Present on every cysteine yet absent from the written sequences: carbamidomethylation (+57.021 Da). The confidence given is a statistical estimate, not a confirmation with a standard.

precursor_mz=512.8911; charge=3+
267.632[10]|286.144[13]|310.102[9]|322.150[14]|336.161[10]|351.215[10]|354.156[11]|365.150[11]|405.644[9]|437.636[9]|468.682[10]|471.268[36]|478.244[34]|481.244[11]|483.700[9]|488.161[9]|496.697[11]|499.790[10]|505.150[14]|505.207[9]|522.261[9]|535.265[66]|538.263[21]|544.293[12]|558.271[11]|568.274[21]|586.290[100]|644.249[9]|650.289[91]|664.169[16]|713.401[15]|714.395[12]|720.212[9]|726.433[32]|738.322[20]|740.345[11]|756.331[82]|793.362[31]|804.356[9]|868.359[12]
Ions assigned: 322.150 [y2], 478.244 [y4], 535.265 [y5], 650.289 [y6], 868.359 [y8], 538.263 [b5], 756.331 [b7], 471.268 [y5-CH4SO], 586.290 [y6-CH4SO], 738.322 [b7-H2O]
Sequence: GEIHTMSMDGGVM[+15.9949]R
Match confidence: very strong, 99%
Modified residues: oxidation on M13
Elemental formula: C60H101N19O22S3
Theoretical neutral mass: 1535.6531 Da
Error: -1.0 ppm
Share of listed intensity explained: 56%
Bond coverage: 7 of 13
Protein: Copper(I)-binding protein (CCNA_03617, A0A0H3CFF5)
Protein positions: 67-80
Organism: Caulobacter vibrioides

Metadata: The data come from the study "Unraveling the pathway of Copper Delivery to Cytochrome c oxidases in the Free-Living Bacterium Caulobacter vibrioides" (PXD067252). The sample was sourced from Caulobacter vibrioides NA1000. The study examines how Caulobacter vibrioides delivers copper to its aa3-type and cbb3-type cytochrome c oxidases, including the roles of the FixI ATPase, the PccA chaperone, CtaG and the outer membrane receptor TccA. Label-free proteomics compared whole-cell proteomes of wild type and Cu-trafficking or oxidase mutants, and of cells grown aerobically or microaerobically in PYE medium. Recorded for this sample: strain: NA1000; material: whole cells. Peptides were generated by digestion with trypsin. Instrument used: timsTOF Pro.